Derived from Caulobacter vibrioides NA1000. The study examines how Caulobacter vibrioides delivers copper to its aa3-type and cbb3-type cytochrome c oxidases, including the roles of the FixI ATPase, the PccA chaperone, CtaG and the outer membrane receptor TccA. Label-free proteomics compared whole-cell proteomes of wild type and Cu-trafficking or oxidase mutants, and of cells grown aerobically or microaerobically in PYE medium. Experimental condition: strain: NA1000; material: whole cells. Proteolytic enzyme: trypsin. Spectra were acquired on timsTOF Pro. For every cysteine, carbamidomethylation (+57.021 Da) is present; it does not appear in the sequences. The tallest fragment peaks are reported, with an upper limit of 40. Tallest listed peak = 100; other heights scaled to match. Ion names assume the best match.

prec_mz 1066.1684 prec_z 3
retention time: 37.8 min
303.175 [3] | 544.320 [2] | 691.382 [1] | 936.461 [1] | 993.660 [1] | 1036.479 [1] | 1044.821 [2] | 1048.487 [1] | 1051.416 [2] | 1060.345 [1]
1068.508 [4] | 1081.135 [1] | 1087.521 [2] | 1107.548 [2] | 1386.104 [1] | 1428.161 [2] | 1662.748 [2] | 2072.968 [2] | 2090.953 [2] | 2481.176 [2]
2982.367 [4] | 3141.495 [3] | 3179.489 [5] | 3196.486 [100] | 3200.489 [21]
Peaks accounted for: {"y2": 303.175, "y4": 544.320, "y5": 691.382, "y9": 1107.548, "b14": 1662.748, "b18-NH3 2+": 1036.479}
Likeliest peptide: TLQNCVTAENPDRYPESITADEFLQQR selected as M+1
Certainty: long shot
Other possibilities: TLQN[Deamidated]CVTAENPDRYPESITADEFLQQR - long shot; TLQNCVTAEN[Deamidated]PDRYPESITADEFLQQR - long shot; TLQ[Deamidated]NCVTAENPDRYPESITADEFLQQR - long shot